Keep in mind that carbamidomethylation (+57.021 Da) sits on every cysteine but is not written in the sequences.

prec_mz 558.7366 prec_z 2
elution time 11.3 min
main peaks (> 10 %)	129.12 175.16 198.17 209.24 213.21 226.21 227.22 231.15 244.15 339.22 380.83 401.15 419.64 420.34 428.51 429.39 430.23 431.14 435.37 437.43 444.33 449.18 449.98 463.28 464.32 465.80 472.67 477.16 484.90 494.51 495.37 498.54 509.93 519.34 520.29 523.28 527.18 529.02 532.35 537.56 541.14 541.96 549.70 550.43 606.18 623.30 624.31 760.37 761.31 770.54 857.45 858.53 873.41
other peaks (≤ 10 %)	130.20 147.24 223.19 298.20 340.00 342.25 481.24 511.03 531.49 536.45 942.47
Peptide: QDLHCGACR (99%)
PTMs: only the fixed ones | Formula: C42H69N17O15S2 | Calculated mass: 1115.4600 Da | Intensity explained: 35% | From protein: Protein canopy homolog 2 (CNPY2, Q9Y2B0) | Measured neutral mass: 1115.459 Da
Annotation:
y(1): 175.16
y(4): 463.28
y(5): 623.30
y(6): 760.37
y(6)++: 380.83
y(7): 873.41
y(7)++: 437.43
b(2): 244.15
b(8): 942.47
b(2)-H2O: 226.21
b(3)-H2O: 339.22
p-H2O++: 549.70
y(4) iso1: 464.32
y(5) iso1: 624.31
y(6) iso1: 761.31

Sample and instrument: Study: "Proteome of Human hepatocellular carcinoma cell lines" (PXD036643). Origin (species): Homo sapiens. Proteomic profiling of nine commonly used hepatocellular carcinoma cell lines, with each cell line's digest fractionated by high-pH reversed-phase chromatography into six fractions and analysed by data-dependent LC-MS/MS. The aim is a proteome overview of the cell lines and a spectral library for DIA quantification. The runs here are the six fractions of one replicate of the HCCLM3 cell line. Sample conditions: run type: fraction series; strain: HCCLM3; material: cultured cells; health: hepatocellular carcinoma; medium: DMEM with 10% fetal bovine serum; extract: whole-cell lysate tryptic peptides, high-pH reversed-phase fractionated; fraction: 1. Protease: trypsin. Instrument: Q Exactive HF (fragmentation by HCD). Fragment masses are of low resolution, good to about 0.5 m/z.